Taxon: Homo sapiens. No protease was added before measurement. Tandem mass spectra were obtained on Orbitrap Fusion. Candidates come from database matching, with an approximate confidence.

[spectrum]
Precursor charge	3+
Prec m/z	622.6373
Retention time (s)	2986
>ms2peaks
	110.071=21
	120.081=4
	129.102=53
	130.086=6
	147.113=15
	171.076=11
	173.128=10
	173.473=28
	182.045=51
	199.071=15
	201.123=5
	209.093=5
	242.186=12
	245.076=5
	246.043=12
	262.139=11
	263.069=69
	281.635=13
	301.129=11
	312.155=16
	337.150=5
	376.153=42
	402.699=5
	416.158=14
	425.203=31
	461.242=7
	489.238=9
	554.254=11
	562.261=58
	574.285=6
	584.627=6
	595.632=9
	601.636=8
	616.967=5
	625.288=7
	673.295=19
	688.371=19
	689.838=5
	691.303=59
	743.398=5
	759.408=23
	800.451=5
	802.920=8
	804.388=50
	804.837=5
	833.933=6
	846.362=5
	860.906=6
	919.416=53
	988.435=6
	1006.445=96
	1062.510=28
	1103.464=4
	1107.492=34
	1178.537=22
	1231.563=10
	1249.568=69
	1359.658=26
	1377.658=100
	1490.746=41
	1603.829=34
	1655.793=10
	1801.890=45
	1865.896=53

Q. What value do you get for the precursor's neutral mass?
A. 1864.890 Da, obtained as 3 × (m/z − 1.00728).

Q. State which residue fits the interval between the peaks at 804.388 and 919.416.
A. Taking the difference yields 115.028, in agreement with aspartate (D), residue mass 115.027.

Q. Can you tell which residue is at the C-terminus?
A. Lysine, written K.

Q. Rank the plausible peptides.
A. DM[Oxidation]LIKAATSDLEHYDK (confidence 99%)

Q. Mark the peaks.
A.
Imm-H 110.071
y1-18 129.102
y1-17 130.086
y1 147.113
b2-64 199.071
int IK 242.186
y2 262.139
b2 263.069
y4^2 281.635
int HY 301.129
b3-64 312.155
y5-18^2 337.150
b3 376.153
y6^2 402.699
int HYD 416.158
y3 425.203
a4 461.242
b4 489.238
y9^2 554.254
y4 562.261
precursor-17^3 616.967
y11^2 625.288
y5-18 673.295
b6 688.371
y5 691.303
b7 759.408
y6 804.388
y7 919.416
y8-18 988.435
y8 1006.445
b10 1062.510
y9 1107.492
y10 1178.537
y11-18 1231.563
y11 1249.568
y12-18 1359.658
y12 1377.658
y13 1490.746
y14 1603.829
b15-64 1655.793
precursor 1865.896

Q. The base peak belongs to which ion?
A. m/z 1377.658 is y12: the last 12 residues (KAATSDLEHYDK), charge 1+.

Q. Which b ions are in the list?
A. b2, b3, b4, b6, b7 and b10.

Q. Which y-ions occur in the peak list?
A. y1, y2, y3, y4, y5, y6, y7, y8, y9, y10, y11, y12, y13 and y14.

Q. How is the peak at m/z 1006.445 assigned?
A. Ion y8 is the peak at m/z 1006.445: the last 8 residues (SDLEHYDK), charge 1+.